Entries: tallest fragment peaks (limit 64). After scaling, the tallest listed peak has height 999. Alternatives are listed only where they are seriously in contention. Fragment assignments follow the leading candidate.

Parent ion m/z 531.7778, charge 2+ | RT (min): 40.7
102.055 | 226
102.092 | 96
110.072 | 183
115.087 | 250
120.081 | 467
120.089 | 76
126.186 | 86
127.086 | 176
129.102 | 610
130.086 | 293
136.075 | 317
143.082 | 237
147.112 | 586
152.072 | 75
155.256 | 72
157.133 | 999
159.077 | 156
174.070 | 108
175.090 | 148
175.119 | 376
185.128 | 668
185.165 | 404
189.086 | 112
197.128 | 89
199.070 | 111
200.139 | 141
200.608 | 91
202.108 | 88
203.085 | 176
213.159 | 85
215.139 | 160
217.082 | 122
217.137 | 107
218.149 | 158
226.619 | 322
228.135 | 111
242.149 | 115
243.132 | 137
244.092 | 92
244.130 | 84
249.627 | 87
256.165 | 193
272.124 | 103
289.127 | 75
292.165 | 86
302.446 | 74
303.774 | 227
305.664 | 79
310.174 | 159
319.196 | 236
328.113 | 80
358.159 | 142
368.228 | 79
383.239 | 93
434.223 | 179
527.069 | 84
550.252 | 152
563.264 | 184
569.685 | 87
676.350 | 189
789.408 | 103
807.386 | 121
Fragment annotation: 147.112: y1 +K; 218.149: y2 +A; 319.196: y3 +T; 434.223: y4 +D; 563.264: y5 +E; 676.350: y6 +I; 807.386: y7 +M; 185.128: b2 +AL; 256.165: b3 +A; 129.102: y1-H2O; 130.086: y1-NH3; 200.139: y2-H2O; 157.133: a2; 358.159: internal IED; 102.055: E immonium
Match: ALAMIEDTAK
Confidence in the match: 99%
Alternative assignments: none in contention
Bond coverage: 8 of 9 | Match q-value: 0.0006 | Precursor neutral mass: 1061.541 Da | Residues the ladder does not order: A1-L2

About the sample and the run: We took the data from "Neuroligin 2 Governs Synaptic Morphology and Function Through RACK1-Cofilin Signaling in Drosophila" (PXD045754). The sample under study is from Drosophila melanogaster. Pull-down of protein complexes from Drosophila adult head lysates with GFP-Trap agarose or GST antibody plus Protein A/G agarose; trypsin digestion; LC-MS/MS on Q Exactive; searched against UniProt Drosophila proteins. enzyme=trypsin. Instrument = Q Exactive; fragmentation = HCD.